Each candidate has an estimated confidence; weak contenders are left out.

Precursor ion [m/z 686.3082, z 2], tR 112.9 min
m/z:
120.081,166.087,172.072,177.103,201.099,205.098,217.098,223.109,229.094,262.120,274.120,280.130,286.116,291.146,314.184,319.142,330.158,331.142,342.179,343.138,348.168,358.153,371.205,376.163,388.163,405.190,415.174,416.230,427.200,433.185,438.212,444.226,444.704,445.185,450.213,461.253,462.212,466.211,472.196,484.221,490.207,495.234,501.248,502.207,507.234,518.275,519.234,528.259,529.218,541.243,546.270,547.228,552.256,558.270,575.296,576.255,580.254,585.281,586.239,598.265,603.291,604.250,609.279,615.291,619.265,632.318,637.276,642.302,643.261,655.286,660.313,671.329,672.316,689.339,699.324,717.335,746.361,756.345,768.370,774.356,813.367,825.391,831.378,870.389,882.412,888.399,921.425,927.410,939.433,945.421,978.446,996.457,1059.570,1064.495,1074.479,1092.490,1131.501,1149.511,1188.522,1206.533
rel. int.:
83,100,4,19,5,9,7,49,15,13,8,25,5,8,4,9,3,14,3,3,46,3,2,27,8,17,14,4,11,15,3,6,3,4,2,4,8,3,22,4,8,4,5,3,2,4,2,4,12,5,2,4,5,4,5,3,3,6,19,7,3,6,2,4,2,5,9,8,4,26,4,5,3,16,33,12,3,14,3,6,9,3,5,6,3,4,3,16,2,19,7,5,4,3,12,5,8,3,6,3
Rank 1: GGGGFGGGGIGGGGFGGF
Certainty: 99%
Error: +1.1 ppm | Matched intensity: 77% | Backbone bonds with an ion: 15 of 17 | Source protein: Keratin, type II cytoskeletal 1 (KRT1, P04264) | Precursor neutral mass: 1370.602 Da
Peak assignments: 166.087: y1; 223.109: y2; 280.130: y3; 427.200: y4; 484.221: y5; 541.243: y6; 598.265: y7; 655.286: y8; 768.370: y9; 825.391: y10; 882.412: y11; 939.433: y12; 996.457: y13; 172.072: b3; 229.094: b4; 376.163: b5; 433.185: b6; 490.207: b7; 547.228: b8; 604.250: b9; 717.335: b10; 774.356: b11; 831.378: b12; 888.399: b13; 945.421: b14; 1092.490: b15; 1149.511: b16; 1206.533: b17; 205.098: y2-H2O; 262.120: y3-H2O; 358.153: b5-H2O; 415.174: b6-H2O; 472.196: b7-H2O; 529.218: b8-H2O; 586.239: b9-H2O; 699.324: b10-H2O; 756.345: b11-H2O; 813.367: b12-H2O; 870.389: b13-H2O; 927.410: b14-H2O; 1074.479: b15-H2O; 1131.501: b16-H2O; 1188.522: b17-H2O; 201.099: a4; 348.168: a5; 405.190: a6; 462.212: a7; 519.234: a8; 576.255: a9; 689.339: a10; 746.361: a11; 1064.495: a15; 319.142: int GGGF; 120.081: immonium F

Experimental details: This one is from Homo sapiens. Sample conditions: method: Orbitrap Fusion Lumos, chymotrypsin digest, EThcD. enzyme=chymotrypsin. The data were collected using HCD fragmentation.